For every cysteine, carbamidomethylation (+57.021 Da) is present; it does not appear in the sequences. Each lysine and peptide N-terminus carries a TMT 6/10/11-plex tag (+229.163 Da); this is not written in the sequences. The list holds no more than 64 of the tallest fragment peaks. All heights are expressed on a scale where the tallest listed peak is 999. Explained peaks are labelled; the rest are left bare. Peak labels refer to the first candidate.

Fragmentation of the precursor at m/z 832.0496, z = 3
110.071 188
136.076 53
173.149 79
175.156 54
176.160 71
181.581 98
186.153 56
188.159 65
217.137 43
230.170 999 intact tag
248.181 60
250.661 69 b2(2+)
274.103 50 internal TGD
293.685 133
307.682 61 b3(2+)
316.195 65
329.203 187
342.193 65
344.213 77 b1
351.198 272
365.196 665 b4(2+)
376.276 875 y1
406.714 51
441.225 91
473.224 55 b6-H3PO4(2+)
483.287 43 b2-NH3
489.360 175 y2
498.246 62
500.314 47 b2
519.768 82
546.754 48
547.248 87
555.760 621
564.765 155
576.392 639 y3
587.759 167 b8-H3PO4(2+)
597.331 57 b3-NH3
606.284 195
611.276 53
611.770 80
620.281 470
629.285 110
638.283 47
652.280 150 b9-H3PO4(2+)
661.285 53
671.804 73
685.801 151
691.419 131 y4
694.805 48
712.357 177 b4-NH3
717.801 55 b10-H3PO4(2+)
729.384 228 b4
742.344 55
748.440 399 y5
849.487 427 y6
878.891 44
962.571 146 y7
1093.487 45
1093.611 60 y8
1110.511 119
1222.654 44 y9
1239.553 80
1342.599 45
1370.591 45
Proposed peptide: NRNDM[Oxidation]S[Phospho]NDEMLTGDSIK
Confidence in the match: firm, 99%
Other possibilities: none found
Mods: oxidation on M5 and phosphorylation on S6
Molecular formula: C91[13C]8H167N26[15N]2O40PS2
Calculated monoisotopic mass: 2493.1282 Da
Error: -0.5 ppm
Matched intensity: 57%
Backbone bonds with an ion: 13 of 16
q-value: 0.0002
Protein: WD repeat-containing protein, putative (PF3D7_1228800, Q8I5D0)
Species: Plasmodium falciparum
Neutral mass: 2493.127 Da
Order not fixed by the main ion series: M5-D8

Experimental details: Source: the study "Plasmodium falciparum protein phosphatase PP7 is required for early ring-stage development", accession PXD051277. The sample analysed here came from Plasmodium falciparum 3D7. Recorded for this sample: strain: 3D7 DiCre PP7-HA:loxP; material: schizonts (saponin-lysed parasite pellet); medium: RPMI 1640 with Albumax II in human erythrocytes; extract: SMOAC phosphopeptide enrichment, basic reversed-phase fractionation; tmt channels: vehicle (DMSO) vs rapamycin-induced PP7 disruption, 5 each; fraction: fraction 4. The digesting enzyme was trypsin. Precursors were fragmented using HCD; instrument: Orbitrap Eclipse.